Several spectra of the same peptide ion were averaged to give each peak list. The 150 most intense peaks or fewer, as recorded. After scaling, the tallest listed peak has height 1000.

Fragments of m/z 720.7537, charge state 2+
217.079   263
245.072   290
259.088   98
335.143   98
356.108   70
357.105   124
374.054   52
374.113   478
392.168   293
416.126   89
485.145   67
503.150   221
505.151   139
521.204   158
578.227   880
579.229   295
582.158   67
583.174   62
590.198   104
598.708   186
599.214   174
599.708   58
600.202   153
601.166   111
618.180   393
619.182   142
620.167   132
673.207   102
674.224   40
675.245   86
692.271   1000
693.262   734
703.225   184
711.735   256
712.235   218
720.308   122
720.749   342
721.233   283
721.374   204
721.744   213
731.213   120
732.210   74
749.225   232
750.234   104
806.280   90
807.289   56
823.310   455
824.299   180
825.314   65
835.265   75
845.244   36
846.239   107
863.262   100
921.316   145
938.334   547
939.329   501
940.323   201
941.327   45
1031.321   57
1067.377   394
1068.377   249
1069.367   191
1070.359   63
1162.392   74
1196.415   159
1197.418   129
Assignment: DEEEDMNGEGC[Carbamidomethyl]R
Probability correct: 0.99
Modified residues: carbamidomethylation on C11 | Backbone bonds with an ion: 9 of 11 | Order not shown by the fragments: D1-E2, C11-R12
Annotation: 217.08 (a2), 245.07 (b2), 259.09 (int. EE), 335.14 (y2), 356.11 (b3-18), 374.11 (b3), 392.17 (y3), 485.15 (b4-18), 503.15 (b4), 505.15 (int. EEDM), 521.20 (y4), 578.23 (y5), 579.23 (y5 iso1), 590.20 (y10-17^2+), 598.71 (y10^2+), 599.21 (y10^2+ iso1), 599.71 (y10^2+ iso2), 618.18 (b5), 619.18 (b5 iso1), 675.25 (y6-17), 692.27 (y6), 711.74 (precursor-18^2+), 712.24 (precursor-18^2+ iso1), 720.75 (precursor^2+), 721.23 (a6), 731.21 (b6-18), 732.21 (b6-18 iso1), 749.23 (b6), 750.23 (b6 iso1), 806.28 (y7-17), 807.29 (y7-17 iso1), 823.31 (y7), 824.30 (y7 iso1), 825.31 (y7 iso2), 835.27 (a7), 845.24 (b7-18), 846.24 (b7-17), 863.26 (b7), 921.32 (y8-17), 938.33 (y8), 939.33 (y8 iso1), 940.32 (y8 iso2), 941.33 (y8 iso3), 1031.32 (b9-18), 1067.38 (y9), 1068.38 (y9 iso1), 1069.37 (y9 iso2), 1070.36 (y9 iso3), 1196.42 (y10), 1197.42 (y10 iso1)

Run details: Organism of origin: Zea mays. Fragmentation = CID.